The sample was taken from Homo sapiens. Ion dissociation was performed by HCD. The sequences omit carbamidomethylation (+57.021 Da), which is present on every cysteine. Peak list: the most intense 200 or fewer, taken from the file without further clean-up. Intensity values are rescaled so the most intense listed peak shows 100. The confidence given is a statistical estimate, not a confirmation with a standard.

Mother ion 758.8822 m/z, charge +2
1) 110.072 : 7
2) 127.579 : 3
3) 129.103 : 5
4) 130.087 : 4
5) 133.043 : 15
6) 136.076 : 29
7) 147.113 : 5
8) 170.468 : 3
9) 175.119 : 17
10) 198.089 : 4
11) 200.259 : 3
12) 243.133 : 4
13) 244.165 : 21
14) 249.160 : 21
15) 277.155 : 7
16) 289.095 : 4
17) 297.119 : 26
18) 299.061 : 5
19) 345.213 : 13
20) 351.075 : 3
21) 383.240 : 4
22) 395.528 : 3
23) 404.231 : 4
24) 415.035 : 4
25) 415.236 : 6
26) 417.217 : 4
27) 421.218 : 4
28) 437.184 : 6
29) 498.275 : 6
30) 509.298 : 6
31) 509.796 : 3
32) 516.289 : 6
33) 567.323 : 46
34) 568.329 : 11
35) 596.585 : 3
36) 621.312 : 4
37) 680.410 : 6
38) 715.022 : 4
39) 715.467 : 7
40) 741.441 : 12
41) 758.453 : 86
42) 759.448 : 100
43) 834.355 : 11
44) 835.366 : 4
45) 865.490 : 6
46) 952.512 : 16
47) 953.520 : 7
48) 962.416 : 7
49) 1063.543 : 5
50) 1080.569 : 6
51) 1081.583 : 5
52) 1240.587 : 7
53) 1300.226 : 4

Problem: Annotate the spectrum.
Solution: y1+ at 147.113, y3+ at 383.240, y5+ at 567.323, y6+ at 680.410, y8+ at 865.490, y9+ at 952.512, y10+ at 1080.569, y11+ at 1240.587, b2+ at 277.155, b3+ at 437.184, y1-H2O+ at 129.103, y1-NH3+ at 130.087, y10-NH3+ at 1063.543, a2+ at 249.160, internal CQ at 289.095, internal PSHV at 421.218, immonium H at 110.072, immonium C(cam) at 133.043, immonium Y at 136.076, y5+ isotope at 568.329, y9+ isotope at 953.520

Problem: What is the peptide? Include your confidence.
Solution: YLCQSNALPSHVK - 99%

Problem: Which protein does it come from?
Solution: NEDD4-like E3 ubiquitin-protein ligase WWP1 (WWP1, Q9H0M0), residues 556 to 568.